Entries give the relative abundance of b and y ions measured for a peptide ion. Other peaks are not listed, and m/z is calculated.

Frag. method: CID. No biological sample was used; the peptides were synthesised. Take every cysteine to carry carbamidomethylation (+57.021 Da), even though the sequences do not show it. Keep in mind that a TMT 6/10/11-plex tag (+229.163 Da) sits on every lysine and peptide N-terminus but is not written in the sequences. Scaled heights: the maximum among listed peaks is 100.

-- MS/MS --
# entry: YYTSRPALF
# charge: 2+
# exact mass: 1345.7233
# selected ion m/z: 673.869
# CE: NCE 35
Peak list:
  [279.170,10] <y2>
  [345.700,5] <y6^2>
  [350.207,2] <y3>
  [393.234,33] <b1>
  [396.224,2] <y7^2>
  [447.260,18] <y4>
  [450.742,66] <b5^2>
  [477.756,10] <y8^2>
  [499.269,6] <b6^2>
  [534.787,27] <b7^2>
  [556.297,26] <b2>
  [591.329,100] <b8^2>
  [603.361,7] <y5>
  [657.345,27] <b3>
  [690.393,10] <y6>
  [744.377,13] <b4>
  [791.441,26] <y7>
  [900.478,23] <b5>
  [954.504,63] <y8>
  [1068.568,3] <b7>
  [1181.652,1] <b8>

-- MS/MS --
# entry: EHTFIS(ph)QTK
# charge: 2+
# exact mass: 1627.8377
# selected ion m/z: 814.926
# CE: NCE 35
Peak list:
  [359.213,21] <b1>
  [372.698,8] <b4^2>
  [376.276,100] <y1>
  [386.694,8] <y4^2>
  [429.240,2] <b5^2>
  [443.236,2] <y5^2>
  [477.323,10] <y2>
  [496.272,25] <b2>
  [512.739,5] <b6^2>
  [516.770,5] <y6^2>
  [567.294,3] <y7^2>
  [576.768,1] <b7^2>
  [597.319,20] <b3>
  [605.382,42] <y3>
  [627.292,72] <b8^2>
  [635.823,16] <y8^2>
  [744.388,74] <b4>
  [772.380,73] <y4>
  [857.472,33] <b5>
  [885.464,9] <y5>
  [1024.470,3] <b6>
  [1032.533,13] <y6>
  [1133.581,10] <y7>
  [1152.529,4] <b7>
  [1253.577,5] <b8>
  [1270.639,21] <y8>

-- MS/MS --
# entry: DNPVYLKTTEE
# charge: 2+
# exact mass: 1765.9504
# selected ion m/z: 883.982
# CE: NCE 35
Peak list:
  [345.197,38] <b1>
  [459.240,40] <b2>
  [556.293,19] <b3>
  [556.805,3] <y7^2>
  [644.887,74] <b7^2>
  [655.361,36] <b4>
  [695.411,36] <b8^2>
  [711.888,1] <y10^2>
  [745.935,43] <b9^2>
  [810.456,100] <b10^2>
  [818.425,50] <b5>
  [836.456,48] <y5>
  [931.509,34] <b6>
  [949.540,44] <y6>
  [1112.604,50] <y7>
  [1211.672,9] <y8>
  [1288.767,3] <b7>
  [1308.725,70] <y9>
  [1422.768,41] <y10>

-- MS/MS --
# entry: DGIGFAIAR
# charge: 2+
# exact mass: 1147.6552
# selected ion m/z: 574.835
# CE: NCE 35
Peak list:
  [175.119,17] <y1>
  [246.156,4] <y2>
  [345.197,54] <b1>
  [359.240,4] <y3>
  [374.229,3] <y7^2>
  [402.219,20] <b2>
  [430.277,7] <y4>
  [515.303,31] <b3>
  [577.346,1] <y5>
  [634.367,39] <y6>
  [719.393,42] <b5>
  [747.451,10] <y7>
  [790.430,100] <b6>
  [804.473,98] <y8>
  [903.514,62] <b7>
  [974.551,48] <b8>

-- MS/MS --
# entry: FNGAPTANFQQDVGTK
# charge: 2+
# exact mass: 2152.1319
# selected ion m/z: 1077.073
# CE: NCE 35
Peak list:
  [376.276,21] <y1>
  [377.239,14] <b1>
  [477.323,8] <y2>
  [491.282,27] <b2>
  [534.345,42] <y3>
  [548.303,41] <b3>
  [576.317,5] <y8^2>
  [619.340,75] <b4>
  [633.413,86] <y4>
  [716.393,6] <b5>
  [719.380,2] <y11^2>
  [748.440,19] <y5>
  [767.907,16] <y12^2>
  [803.425,6] <y13^2>
  [817.441,40] <b6>
  [876.499,14] <y6>
  [888.478,15] <b7>
  [1002.521,24] <b8>
  [1004.557,15] <y7>
  [1149.589,15] <b9>
  [1151.626,18] <y8>
  [1265.669,19] <y9>
  [1277.648,17] <b10>
  [1336.706,14] <y10>
  [1405.706,14] <b11>
  [1437.754,5] <y11>
  [1520.733,85] <b12>
  [1534.806,100] <y12>
  [1605.843,7] <y13>
  [1619.802,20] <b13>
  [1662.865,19] <y14>
  [1676.823,13] <b14>
  [1776.908,13] <y15>
  [1777.871,12] <b15>